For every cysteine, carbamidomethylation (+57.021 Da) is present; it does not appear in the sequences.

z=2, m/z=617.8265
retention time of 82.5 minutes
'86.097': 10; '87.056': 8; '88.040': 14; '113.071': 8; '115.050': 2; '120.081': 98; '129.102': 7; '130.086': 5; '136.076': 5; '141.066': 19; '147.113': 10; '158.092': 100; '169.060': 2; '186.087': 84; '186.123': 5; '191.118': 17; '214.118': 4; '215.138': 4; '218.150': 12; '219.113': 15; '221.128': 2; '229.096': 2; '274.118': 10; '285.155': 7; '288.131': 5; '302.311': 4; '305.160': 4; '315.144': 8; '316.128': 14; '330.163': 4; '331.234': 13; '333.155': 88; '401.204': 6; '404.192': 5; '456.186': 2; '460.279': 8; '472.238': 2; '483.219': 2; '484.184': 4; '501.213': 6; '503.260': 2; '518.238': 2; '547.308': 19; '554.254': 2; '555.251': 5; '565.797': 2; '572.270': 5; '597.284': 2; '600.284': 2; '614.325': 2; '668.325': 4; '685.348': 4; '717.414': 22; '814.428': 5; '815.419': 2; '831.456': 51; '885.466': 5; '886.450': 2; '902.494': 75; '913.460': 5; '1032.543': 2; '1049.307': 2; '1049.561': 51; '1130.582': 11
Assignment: NAFANVASELAK
Assignment confidence: 0.99
Calculated mass: 1233.6354 Da
Share of listed intensity explained: 85%
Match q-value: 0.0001
Observed mass: 1233.638 Da
Order taken from the database: N1-A2, V6-A7
Identified fragments:
'86.097': 10 = immonium L/I; '87.056': 8 = a(1)+; '88.040': 14 = unassigned; '113.071': 8 = unassigned; '115.050': 2 = unassigned; '120.081': 98 = immonium F; '129.102': 7 = y(1)-H2O+; '130.086': 5 = y(1)-NH3+; '136.076': 5 = unassigned; '141.066': 19 = unassigned; '147.113': 10 = y(1)+; '158.092': 100 = a(2)+; '169.060': 2 = b(2)-NH3+; '186.087': 84 = b(2)+; '186.123': 5 = int NV-CO; '191.118': 17 = int AF-CO; '214.118': 4 = int NV; '215.138': 4 = unassigned; '218.150': 12 = y(2)+; '219.113': 15 = int AF; '221.128': 2 = unassigned; '229.096': 2 = unassigned; '274.118': 10 = unassigned; '285.155': 7 = int ANV; '288.131': 5 = unassigned; '302.311': 4 = unassigned; '305.160': 4 = a(3)+; '315.144': 8 = b(3)-H2O+; '316.128': 14 = b(3)-NH3+; '330.163': 4 = int SEL; '331.234': 13 = y(3)+; '333.155': 88 = b(3)+; '401.204': 6 = int ASEL; '404.192': 5 = b(4)+; '456.186': 2 = unassigned; '460.279': 8 = y(4)+; '472.238': 2 = unassigned; '483.219': 2 = unassigned; '484.184': 4 = unassigned; '501.213': 6 = b(5)-NH3+; '503.260': 2 = unassigned; '518.238': 2 = b(5)+; '547.308': 19 = y(5)+; '554.254': 2 = unassigned; '555.251': 5 = unassigned; '565.797': 2 = unassigned; '572.270': 5 = unassigned; '597.284': 2 = unassigned; '600.284': 2 = unassigned; '614.325': 2 = unassigned; '668.325': 4 = unassigned; '685.348': 4 = unassigned; '717.414': 22 = y(7)+; '814.428': 5 = y(8)-NH3+; '815.419': 2 = unassigned; '831.456': 51 = y(8)+; '885.466': 5 = y(9)-NH3+; '886.450': 2 = unassigned; '902.494': 75 = y(9)+; '913.460': 5 = unassigned; '1032.543': 2 = y(10)-NH3+; '1049.307': 2 = unassigned; '1049.561': 51 = y(10)+; '1130.582': 11 = unassigned

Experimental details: Digestion was done with trypsin.